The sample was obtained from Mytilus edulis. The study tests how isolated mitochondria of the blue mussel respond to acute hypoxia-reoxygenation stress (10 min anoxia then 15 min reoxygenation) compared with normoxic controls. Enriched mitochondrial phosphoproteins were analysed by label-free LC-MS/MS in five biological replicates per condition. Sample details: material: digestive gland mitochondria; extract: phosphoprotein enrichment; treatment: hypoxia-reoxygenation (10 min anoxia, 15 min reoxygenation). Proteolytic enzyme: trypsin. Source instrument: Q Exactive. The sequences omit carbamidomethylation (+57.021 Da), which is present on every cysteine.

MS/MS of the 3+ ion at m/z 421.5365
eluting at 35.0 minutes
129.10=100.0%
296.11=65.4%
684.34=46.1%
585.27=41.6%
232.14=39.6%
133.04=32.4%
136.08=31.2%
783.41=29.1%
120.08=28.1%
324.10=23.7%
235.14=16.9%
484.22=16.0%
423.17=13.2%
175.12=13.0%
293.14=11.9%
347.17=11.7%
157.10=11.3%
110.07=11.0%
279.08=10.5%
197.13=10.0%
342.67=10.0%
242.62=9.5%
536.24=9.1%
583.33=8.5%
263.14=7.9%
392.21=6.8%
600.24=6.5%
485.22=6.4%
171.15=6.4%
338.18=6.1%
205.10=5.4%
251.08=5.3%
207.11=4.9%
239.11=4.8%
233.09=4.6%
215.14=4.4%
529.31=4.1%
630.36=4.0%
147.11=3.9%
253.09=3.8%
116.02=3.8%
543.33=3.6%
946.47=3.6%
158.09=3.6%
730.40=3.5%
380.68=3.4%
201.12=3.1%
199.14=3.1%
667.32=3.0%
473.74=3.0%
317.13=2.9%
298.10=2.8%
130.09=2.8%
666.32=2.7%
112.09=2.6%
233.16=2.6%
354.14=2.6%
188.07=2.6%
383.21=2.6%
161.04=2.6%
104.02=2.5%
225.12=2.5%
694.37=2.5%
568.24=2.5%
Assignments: 175.12: y(1) | 232.14: y(2) | 347.17: y(3) | 484.22: y(4) | 242.62: y(4)^2 | 585.27: y(5) | 293.14: y(5)^2 | 684.34: y(6) | 342.67: y(6)^2 | 783.41: y(7) | 392.21: y(7)^2 | 946.47: y(8) | 473.74: y(8)^2 | 157.10: b(2) | 317.13: b(3) | 158.09: y(1)-17 | 568.24: y(5)-17 | 666.32: y(6)-18 | 667.32: y(6)-17 | 129.10: a(2) | 171.15: internal VV-28 | 199.14: internal VV | 201.12: internal VT | 235.14: internal YV-28 | 239.11: internal TH | 253.09: internal HD | 263.14: internal YV | 296.11: internal CY-28 | 324.10: internal CY | 338.18: internal VTH | 354.14: internal THD | 423.17: internal VCY | 110.07: immonium H | 112.09: immonium R-17 | 133.04: immonium C(cam) | 136.08: immonium Y
Proposed peptide: GVCYVVTHDGR, almost certain, 99%
Modified residues: only the fixed ones
Formula: C53H83N17O17S
Mass error: +0.2 ppm
Share of listed intensity explained: 80%
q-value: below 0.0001
Residues the ladder does not order: G1-V2